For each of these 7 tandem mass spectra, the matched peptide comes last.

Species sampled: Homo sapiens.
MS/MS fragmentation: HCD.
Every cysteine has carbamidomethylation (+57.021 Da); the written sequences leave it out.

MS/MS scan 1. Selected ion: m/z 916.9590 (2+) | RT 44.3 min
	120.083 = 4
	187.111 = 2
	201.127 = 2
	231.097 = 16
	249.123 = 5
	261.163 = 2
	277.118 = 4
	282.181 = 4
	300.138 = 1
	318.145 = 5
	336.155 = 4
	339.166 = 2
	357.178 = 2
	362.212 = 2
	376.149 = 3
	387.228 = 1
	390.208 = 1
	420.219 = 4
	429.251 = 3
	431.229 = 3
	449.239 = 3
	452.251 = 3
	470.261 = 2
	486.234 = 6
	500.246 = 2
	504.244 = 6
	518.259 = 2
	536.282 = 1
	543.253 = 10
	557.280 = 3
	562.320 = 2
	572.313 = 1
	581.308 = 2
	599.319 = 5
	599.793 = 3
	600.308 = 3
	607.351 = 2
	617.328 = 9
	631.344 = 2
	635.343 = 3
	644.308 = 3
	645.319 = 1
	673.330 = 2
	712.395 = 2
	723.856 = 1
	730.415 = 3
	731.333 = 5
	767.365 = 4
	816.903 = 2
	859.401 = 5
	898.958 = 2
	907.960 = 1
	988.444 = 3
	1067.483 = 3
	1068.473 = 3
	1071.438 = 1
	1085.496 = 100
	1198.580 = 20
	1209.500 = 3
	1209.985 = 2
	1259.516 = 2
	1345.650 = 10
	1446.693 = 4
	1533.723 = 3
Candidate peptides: {"LSVSTFLPEQSSHGTSR": 0.99}
Molecular formula: C78H125N23O28
Bond coverage: 12 of 16
Stretches of unproven order: L1-S2, G14-R17
Interpreted peaks: 420.22 (y4) | 557.28 (y5) | 644.31 (y6) | 731.33 (y7) | 859.40 (y8) | 988.44 (y9) | 1085.50 (y10) | 543.25 (y10++) | 1198.58 (y11) | 599.79 (y11++) | 1345.65 (y12) | 673.33 (y12++) | 1446.69 (y13) | 723.86 (y13++) | 1533.72 (y14) | 767.37 (y14++) | 816.90 (y15++) | 201.13 (b2) | 387.23 (b4) | 635.34 (b6) | 1067.48 (y10-H2O) | 1068.47 (y10-NH3) | 282.18 (b3-H2O) | 470.26 (b5-H2O) | 617.33 (b6-H2O) | 730.42 (b7-H2O) | 907.96 (parent-H2O++) | 249.12 (TF internal) | 318.15 (STF-H2O internal) | 336.16 (STF internal) | 449.24 (STFL internal) | 120.08 (imm F)

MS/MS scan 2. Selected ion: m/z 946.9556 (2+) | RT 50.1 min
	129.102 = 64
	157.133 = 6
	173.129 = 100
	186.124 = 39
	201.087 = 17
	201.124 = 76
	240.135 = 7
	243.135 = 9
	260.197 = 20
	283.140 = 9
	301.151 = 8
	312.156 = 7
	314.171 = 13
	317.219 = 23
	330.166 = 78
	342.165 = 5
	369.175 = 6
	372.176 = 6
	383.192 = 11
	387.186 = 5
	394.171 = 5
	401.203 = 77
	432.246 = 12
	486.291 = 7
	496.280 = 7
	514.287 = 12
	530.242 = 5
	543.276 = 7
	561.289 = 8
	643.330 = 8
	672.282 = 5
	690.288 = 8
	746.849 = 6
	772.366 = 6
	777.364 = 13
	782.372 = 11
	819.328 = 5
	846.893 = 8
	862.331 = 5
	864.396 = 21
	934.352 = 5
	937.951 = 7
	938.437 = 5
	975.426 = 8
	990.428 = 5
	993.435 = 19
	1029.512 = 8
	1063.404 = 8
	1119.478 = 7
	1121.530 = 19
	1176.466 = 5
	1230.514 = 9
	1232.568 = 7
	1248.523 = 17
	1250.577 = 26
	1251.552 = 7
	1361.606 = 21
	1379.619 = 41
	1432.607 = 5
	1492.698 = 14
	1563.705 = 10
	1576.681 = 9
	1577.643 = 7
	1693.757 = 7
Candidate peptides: {"SLEAIEEKESSEEN[Deamidated]GKL": 0.99}
Molecular formula: C78H129N19O35
Bond coverage: 13 of 16
Stretches of unproven order: S1-L2, S11-E12, K16-L17
Interpreted peaks: 260.20 (y2) | 317.22 (y3) | 432.25 (y4) | 561.29 (y5) | 777.36 (y7) | 864.40 (y8) | 993.44 (y9) | 1121.53 (y10) | 1250.58 (y11) | 1379.62 (y12) | 1492.70 (y13) | 746.85 (y13++) | 782.37 (y14++) | 846.89 (y15++) | 201.12 (b2) | 330.17 (b3) | 401.20 (b4) | 514.29 (b5) | 643.33 (b6) | 772.37 (b7) | 1029.51 (b9) | 1576.68 (b14) | 543.28 (y5-H2O) | 975.43 (y9-H2O) | 1232.57 (y11-H2O) | 1361.61 (y12-H2O) | 312.16 (b3-H2O) | 383.19 (b4-H2O) | 496.28 (b5-H2O) | 173.13 (a2) | 486.29 (a5) | 937.95 (parent-H2O++) | 938.44 (parent-NH3++) | 186.12 (GK internal) | 201.09 (EA internal) | 243.14 (LE internal) | 301.15 (N[Deamidated]GK internal) | 314.17 (LEA internal) | 369.18 (EEK-H2O internal) | 372.18 (IEE internal) | 387.19 (EEK internal)

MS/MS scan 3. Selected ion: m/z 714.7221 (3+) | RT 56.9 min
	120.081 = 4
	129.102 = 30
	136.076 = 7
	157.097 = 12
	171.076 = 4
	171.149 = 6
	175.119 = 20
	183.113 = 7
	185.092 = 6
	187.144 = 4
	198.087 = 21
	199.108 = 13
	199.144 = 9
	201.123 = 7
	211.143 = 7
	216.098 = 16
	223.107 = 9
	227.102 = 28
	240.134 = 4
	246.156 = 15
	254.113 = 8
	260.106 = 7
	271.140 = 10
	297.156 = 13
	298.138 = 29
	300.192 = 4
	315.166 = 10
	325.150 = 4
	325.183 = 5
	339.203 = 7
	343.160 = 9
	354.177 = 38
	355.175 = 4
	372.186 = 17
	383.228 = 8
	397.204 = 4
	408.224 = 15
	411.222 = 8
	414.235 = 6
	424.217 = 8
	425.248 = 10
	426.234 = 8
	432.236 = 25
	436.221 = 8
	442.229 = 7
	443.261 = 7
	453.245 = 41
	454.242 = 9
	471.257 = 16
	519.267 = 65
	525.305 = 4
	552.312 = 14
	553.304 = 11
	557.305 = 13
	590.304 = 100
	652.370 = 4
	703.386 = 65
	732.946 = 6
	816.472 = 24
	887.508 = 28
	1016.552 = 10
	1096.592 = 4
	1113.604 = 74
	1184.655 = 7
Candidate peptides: {"GVNTVVVTTSAPEALLASWAR": 0.99}
Molecular formula: C95H156N26O30
Bond coverage: 14 of 20
Stretches of unproven order: G1-V2, V6-A11
Interpreted peaks: 175.12 (y1) | 246.16 (y2) | 432.24 (y3) | 519.27 (y4) | 590.30 (y5) | 703.39 (y6) | 816.47 (y7) | 887.51 (y8) | 1016.55 (y9) | 1113.60 (y10) | 557.31 (y10++) | 157.10 (b2) | 271.14 (b3) | 372.19 (b4) | 471.26 (b5) | 254.11 (b3-NH3) | 354.18 (b4-H2O) | 453.25 (b5-H2O) | 552.31 (b6-H2O) | 652.37 (b7-NH3) | 129.10 (a2) | 443.26 (a5) | 171.15 (VV-CO internal) | 183.11 (TV-H2O internal) | 198.09 (NT-H2O internal) | 199.11 (PE-CO internal) | 199.14 (VV internal) | 201.12 (TV internal) | 216.10 (NT internal) | 227.10 (PE internal) | 297.16 (VNT-H2O internal) | 298.14 (APE internal) | 300.19 (TVV internal) | 315.17 (VNT internal) | 411.22 (PEAL internal) | 414.24 (VNTV internal)

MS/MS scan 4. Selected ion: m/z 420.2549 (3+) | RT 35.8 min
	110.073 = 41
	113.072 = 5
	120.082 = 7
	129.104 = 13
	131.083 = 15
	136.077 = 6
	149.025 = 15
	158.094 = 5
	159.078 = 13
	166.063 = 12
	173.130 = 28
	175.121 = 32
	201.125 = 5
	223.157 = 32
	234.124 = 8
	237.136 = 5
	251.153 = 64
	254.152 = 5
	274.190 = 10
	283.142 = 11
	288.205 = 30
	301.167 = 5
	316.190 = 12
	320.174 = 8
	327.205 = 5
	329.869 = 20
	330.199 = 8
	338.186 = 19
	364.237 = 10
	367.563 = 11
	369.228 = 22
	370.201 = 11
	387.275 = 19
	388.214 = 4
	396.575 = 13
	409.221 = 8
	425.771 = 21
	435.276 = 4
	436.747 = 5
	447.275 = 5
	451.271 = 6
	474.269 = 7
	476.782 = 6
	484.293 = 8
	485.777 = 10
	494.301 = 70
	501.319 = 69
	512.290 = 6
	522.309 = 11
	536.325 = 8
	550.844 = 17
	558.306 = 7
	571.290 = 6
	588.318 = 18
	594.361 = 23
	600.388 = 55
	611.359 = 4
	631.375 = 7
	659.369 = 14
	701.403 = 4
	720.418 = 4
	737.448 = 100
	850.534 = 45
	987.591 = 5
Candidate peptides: {"ASIHLHVNLVR": 0.99}
Molecular formula: C56H95N19O14
Bond coverage: 10 of 10
Stretches of unproven order: none
Interpreted peaks: 175.12 (y1) | 274.19 (y2) | 387.28 (y3) | 501.32 (y4) | 600.39 (y5) | 737.45 (y6) | 369.23 (y6++) | 850.53 (y7) | 425.77 (y7++) | 987.59 (y8) | 494.30 (y8++) | 329.87 (y8+++) | 550.84 (y9++) | 367.56 (y9+++) | 594.36 (y10++) | 396.58 (y10+++) | 159.08 (b2) | 409.22 (b4) | 522.31 (b5) | 659.37 (b6) | 436.75 (b8++) | 158.09 (y1-NH3) | 484.29 (y4-NH3) | 720.42 (y6-NH3) | 254.15 (b3-H2O) | 131.08 (a2) | 631.38 (a6) | 173.13 (SI-CO internal) | 201.13 (SI internal) | 223.16 (IH-CO internal) | 237.14 (HV internal) | 251.15 (IH internal) | 320.17 (SIH-H2O internal) | 327.21 (VNL internal) | 338.19 (SIH internal) | 364.24 (IHL internal) | 388.21 (HLH internal) | 451.27 (SIHL internal) | 110.07 (imm H)

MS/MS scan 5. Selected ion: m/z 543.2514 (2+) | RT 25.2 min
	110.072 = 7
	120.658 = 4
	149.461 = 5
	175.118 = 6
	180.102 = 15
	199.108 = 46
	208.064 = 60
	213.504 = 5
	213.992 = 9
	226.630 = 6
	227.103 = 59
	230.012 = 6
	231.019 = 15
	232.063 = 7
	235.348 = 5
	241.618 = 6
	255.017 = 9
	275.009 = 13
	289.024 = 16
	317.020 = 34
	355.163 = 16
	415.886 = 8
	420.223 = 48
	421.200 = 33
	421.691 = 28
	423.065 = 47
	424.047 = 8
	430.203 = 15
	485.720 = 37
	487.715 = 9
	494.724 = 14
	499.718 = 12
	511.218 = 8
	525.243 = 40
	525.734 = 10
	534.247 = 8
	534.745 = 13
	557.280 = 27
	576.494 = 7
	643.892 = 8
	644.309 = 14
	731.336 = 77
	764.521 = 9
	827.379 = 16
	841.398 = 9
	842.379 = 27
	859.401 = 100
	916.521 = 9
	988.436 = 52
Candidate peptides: {"PEQSSHGTSR": 0.99}
Molecular formula: C42H68N16O18
Bond coverage: 7 of 9
Stretches of unproven order: G7-S9
Interpreted peaks: 175.12 (y1) | 420.22 (y4) | 557.28 (y5) | 644.31 (y6) | 731.34 (y7) | 859.40 (y8) | 430.20 (y8++) | 988.44 (y9) | 494.72 (y9++) | 227.10 (b2) | 355.16 (b3) | 841.40 (y8-H2O) | 842.38 (y8-NH3) | 421.20 (y8-H2O++) | 421.69 (y8-NH3++) | 485.72 (y9-H2O++) | 511.22 (b5-H2O) | 199.11 (a2) | 534.25 (parent-H2O++) | 534.75 (parent-NH3++) | 110.07 (imm H)

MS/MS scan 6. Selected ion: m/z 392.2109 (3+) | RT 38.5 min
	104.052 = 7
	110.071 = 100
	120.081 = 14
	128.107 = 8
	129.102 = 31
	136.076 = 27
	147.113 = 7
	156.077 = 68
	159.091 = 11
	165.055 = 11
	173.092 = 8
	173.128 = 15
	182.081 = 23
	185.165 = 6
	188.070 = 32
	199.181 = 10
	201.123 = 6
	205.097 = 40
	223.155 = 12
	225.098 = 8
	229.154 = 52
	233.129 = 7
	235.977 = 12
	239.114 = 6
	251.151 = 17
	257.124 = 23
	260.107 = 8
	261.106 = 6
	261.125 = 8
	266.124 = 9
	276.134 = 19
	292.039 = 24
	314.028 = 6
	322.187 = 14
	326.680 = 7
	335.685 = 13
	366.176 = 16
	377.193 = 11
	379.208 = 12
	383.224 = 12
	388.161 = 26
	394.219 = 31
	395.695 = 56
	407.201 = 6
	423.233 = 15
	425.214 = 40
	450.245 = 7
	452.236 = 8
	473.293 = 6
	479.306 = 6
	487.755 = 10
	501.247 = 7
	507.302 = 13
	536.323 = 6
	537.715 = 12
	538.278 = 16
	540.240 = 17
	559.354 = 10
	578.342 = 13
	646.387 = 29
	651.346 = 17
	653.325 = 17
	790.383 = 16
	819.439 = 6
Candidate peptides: {"VTAIHIDPATH": 0.99}
Molecular formula: C52H83N15O16
Bond coverage: 9 of 10
Stretches of unproven order: P8-A9
Interpreted peaks: 156.08 (y1) | 257.12 (y2) | 425.21 (y4) | 540.24 (y5) | 653.33 (y6) | 790.38 (y7) | 395.70 (y7++) | 452.24 (y8++) | 487.76 (y9++) | 538.28 (y10++) | 201.12 (b2) | 239.11 (y2-H2O) | 407.20 (y4-H2O) | 173.13 (a2) | 322.19 (AIH internal) | 366.18 (HID internal) | 423.23 (TAIH internal) | 110.07 (imm H)

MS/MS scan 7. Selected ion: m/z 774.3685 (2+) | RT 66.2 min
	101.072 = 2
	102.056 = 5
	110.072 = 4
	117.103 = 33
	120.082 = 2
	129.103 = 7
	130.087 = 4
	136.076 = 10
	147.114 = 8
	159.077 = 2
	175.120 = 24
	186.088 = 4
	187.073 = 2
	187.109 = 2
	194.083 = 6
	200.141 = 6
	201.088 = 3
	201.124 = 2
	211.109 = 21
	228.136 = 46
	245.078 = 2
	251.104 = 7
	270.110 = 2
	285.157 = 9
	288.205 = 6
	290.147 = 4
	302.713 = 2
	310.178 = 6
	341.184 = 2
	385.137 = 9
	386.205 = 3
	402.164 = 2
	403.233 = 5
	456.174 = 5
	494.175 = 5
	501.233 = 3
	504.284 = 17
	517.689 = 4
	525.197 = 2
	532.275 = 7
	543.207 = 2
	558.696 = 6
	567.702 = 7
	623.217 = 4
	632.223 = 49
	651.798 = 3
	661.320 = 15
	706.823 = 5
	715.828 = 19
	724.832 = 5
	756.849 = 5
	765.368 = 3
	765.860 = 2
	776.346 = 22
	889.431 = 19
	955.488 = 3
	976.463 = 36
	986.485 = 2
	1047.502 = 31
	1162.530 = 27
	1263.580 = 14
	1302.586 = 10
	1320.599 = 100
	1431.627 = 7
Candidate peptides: {"VQGTDASLDEELDR": 0.99}
Molecular formula: C62H102N18O28
Bond coverage: 13 of 13
Stretches of unproven order: none
Interpreted peaks: 175.12 (y1) | 290.15 (y2) | 403.23 (y3) | 532.28 (y4) | 661.32 (y5) | 776.35 (y6) | 889.43 (y7) | 976.46 (y8) | 1047.50 (y9) | 1162.53 (y10) | 1263.58 (y11) | 1320.60 (y12) | 724.83 (y13++) | 228.14 (b2) | 285.16 (b3) | 386.21 (b4) | 501.23 (b5) | 1302.59 (y12-H2O) | 651.80 (y12-H2O++) | 1431.63 (y13-NH3) | 715.83 (y13-H2O++) | 211.11 (b2-NH3) | 200.14 (a2) | 765.37 (parent-H2O++) | 765.86 (parent-NH3++) | 159.08 (GT internal) | 186.09 (QG internal) | 187.07 (DA internal) | 201.12 (SL internal) | 245.08 (DE internal) | 402.16 (QGTD internal) | 101.07 (imm Q) | 102.06 (imm E)